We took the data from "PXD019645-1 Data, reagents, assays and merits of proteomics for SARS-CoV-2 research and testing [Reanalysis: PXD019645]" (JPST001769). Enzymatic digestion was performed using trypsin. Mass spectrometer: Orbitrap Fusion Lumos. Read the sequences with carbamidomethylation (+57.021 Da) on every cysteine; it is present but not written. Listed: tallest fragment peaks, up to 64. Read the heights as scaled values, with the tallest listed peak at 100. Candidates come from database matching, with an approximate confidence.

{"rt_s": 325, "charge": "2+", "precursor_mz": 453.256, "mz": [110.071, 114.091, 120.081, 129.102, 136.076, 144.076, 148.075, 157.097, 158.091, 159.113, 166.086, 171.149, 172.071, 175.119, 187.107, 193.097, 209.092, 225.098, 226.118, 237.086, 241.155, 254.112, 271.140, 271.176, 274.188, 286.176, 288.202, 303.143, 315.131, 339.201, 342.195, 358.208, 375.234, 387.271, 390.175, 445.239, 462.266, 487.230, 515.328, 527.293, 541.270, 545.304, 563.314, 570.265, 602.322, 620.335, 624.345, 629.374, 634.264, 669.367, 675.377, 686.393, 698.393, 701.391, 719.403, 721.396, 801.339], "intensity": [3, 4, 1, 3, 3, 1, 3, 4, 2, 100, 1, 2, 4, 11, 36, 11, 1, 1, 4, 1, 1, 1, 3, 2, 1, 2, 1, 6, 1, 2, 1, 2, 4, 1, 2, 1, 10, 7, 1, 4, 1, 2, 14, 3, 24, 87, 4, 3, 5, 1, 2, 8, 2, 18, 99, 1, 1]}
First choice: SVVGTSSLR
Match confidence: 99%
Other contenders: none
Neutral mass: 904.497 Da
Assignments: 159.113 is a2; 719.403 is y7; 620.335 is y6; 187.107 is b2; 602.322 is y6-H2O; 701.391 is y7-H2O; 563.314 is y5; 175.119 is y1; 462.266 is y4; 157.097 is int VG; 375.234 is y3; 129.102 is int VG-CO; 271.176 is y2-NH3; 286.176 is b3; 158.091 is y1-NH3; 545.304 is y5-H2O; 358.208 is y3-NH3; 445.239 is y4-NH3; 288.202 is y2